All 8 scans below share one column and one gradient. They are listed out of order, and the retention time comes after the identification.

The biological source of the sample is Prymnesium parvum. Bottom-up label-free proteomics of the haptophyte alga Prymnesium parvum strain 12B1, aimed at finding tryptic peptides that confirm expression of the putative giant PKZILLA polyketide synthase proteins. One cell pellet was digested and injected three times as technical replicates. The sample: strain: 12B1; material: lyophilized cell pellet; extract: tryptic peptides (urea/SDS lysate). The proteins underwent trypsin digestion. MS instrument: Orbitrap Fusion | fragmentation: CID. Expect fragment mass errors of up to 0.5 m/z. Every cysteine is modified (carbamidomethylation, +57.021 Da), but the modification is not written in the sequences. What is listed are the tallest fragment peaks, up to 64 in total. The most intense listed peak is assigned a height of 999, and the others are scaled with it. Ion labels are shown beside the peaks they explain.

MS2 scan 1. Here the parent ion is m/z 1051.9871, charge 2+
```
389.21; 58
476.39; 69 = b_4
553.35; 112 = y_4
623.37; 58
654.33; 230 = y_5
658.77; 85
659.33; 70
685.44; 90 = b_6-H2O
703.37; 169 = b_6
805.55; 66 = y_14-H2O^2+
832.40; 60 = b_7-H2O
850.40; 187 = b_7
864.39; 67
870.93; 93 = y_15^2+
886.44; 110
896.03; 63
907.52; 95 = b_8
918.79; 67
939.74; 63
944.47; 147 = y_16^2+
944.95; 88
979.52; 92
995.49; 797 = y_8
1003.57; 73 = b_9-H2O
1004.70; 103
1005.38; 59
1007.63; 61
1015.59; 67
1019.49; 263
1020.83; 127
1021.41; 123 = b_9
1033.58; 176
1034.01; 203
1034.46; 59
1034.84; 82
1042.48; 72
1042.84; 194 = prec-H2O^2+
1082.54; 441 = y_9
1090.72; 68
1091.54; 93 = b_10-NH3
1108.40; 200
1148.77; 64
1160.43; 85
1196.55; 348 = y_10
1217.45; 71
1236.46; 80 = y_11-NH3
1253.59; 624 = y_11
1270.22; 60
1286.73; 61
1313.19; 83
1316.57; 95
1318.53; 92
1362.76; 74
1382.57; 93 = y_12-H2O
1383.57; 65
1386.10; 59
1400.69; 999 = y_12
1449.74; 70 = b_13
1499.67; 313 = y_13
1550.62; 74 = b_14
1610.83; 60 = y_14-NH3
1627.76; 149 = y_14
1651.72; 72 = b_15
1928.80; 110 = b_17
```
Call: SQFLQVFGNSPDETTYNR - very high
Eluted at 93.0 min

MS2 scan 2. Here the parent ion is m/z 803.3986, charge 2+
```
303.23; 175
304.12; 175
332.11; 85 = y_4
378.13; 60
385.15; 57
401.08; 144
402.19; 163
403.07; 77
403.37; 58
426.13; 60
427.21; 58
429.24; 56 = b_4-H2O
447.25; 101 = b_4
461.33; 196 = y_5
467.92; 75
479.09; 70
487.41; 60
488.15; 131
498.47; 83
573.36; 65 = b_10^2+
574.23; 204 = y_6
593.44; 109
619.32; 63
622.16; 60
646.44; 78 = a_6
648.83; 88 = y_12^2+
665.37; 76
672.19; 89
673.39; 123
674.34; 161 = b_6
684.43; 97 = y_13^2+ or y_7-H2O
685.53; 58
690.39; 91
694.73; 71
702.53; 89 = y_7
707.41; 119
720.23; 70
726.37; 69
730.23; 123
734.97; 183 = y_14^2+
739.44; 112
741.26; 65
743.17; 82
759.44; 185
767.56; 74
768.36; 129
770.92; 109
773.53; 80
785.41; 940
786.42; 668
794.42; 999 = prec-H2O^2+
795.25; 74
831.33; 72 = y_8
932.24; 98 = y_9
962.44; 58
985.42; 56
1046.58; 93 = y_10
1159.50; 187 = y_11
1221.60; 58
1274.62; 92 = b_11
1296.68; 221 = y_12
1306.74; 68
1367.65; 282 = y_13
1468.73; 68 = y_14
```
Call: HTAHLNTEQIEGGAK - very high
Eluted at 24.2 min

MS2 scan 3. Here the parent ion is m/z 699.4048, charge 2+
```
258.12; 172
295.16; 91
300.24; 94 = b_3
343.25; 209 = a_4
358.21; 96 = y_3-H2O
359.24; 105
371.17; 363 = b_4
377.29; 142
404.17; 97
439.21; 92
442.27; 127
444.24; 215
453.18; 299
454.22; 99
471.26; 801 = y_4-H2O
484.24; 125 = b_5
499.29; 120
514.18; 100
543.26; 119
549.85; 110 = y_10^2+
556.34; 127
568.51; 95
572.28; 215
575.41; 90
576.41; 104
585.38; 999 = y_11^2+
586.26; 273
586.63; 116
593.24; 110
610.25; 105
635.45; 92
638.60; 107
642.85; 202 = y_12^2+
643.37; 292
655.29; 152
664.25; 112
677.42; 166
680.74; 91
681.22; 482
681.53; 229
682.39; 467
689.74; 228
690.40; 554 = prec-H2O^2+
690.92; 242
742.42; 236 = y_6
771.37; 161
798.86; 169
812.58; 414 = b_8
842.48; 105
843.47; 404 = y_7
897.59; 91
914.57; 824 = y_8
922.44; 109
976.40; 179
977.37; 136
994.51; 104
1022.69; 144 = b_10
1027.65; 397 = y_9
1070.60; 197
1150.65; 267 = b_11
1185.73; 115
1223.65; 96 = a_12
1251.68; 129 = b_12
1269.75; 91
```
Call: IDAAIATRPIQTK - very high
Eluted at 46.8 min

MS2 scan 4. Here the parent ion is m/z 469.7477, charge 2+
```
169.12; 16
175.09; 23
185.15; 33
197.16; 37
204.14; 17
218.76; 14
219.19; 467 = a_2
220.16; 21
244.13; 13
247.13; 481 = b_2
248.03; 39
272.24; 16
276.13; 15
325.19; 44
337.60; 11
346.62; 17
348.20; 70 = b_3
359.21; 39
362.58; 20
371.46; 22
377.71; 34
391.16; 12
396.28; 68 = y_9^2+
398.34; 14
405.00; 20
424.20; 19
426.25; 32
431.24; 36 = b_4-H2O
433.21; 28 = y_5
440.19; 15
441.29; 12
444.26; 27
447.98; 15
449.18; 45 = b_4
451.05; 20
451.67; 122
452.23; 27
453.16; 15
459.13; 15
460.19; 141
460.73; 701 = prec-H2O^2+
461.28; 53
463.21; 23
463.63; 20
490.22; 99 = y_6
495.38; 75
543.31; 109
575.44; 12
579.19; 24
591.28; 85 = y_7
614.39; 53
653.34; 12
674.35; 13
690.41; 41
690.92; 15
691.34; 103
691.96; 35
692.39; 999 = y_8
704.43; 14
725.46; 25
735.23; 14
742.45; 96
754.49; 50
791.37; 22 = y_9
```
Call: FVTTGSAAGK - very high
Eluted at 19.9 min

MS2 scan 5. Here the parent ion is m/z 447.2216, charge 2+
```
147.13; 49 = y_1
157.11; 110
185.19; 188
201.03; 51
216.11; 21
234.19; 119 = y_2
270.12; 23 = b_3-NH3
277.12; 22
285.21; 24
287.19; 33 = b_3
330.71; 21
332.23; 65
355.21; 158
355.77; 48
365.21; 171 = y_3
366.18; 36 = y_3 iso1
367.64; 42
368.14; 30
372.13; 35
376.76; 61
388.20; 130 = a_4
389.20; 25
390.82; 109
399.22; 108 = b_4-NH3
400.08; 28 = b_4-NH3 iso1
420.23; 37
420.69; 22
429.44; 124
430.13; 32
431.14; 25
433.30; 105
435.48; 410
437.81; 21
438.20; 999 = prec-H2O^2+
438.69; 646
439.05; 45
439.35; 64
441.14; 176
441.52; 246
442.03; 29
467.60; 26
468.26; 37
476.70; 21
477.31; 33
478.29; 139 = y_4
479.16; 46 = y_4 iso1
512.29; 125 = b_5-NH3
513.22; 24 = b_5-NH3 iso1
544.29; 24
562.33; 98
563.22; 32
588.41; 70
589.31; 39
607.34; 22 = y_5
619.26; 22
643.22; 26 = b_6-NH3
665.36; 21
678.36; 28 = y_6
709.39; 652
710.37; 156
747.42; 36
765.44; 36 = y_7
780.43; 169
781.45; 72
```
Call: QSAELMSK - very high
Eluted at 19.9 min

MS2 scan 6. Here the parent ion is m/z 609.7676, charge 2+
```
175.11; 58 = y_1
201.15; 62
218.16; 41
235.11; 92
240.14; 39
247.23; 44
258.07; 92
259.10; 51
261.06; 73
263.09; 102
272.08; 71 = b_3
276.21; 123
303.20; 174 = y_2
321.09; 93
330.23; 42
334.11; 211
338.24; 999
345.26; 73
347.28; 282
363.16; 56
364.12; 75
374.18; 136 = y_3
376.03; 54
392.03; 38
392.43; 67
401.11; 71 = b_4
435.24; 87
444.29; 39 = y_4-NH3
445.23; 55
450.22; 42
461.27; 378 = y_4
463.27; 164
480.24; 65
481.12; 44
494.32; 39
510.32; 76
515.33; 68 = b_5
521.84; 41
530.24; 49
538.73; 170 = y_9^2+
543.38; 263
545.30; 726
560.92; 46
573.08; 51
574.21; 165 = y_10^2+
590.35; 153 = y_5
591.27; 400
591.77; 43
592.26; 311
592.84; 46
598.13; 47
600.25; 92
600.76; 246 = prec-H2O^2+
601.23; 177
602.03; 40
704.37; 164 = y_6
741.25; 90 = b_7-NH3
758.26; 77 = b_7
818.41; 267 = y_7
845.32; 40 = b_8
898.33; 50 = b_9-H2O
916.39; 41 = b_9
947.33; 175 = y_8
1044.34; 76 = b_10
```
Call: AAEENNESAQR - very high
Eluted at 2.0 min

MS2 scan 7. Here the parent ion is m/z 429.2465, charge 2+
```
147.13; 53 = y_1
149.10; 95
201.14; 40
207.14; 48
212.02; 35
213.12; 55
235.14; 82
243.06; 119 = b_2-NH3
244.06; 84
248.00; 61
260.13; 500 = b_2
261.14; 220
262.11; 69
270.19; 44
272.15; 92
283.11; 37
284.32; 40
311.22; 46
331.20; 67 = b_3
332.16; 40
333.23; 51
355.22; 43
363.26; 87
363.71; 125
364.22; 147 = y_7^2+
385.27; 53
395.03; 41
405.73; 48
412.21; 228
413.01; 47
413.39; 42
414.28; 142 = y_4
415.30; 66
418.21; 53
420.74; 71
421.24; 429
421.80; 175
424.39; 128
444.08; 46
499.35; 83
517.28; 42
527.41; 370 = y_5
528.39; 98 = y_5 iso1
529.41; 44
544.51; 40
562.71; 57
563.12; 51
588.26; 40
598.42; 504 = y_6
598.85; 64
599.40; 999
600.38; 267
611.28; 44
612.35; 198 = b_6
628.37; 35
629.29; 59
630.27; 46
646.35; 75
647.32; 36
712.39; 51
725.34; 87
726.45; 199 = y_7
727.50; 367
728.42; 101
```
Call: MQALPAVK - very high
Eluted at 45.6 min

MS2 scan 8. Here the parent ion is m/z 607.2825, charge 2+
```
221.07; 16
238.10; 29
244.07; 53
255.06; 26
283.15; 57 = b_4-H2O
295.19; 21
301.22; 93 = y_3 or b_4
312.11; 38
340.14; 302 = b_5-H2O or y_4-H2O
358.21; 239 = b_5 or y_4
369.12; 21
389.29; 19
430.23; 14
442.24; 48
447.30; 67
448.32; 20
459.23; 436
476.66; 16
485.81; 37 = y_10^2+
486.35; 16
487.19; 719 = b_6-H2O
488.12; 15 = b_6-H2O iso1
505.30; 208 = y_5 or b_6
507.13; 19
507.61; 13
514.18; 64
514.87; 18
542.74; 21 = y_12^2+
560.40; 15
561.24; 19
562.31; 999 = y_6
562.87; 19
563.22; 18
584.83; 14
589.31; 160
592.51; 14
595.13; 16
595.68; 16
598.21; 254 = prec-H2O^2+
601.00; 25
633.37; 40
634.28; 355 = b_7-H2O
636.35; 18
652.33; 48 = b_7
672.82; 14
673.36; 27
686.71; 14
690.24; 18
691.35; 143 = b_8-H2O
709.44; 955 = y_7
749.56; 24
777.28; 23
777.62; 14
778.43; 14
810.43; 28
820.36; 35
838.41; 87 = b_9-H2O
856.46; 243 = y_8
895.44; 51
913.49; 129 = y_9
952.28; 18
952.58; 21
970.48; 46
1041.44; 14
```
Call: EGGGGFFGFGGPK - very high
Eluted at 88.8 min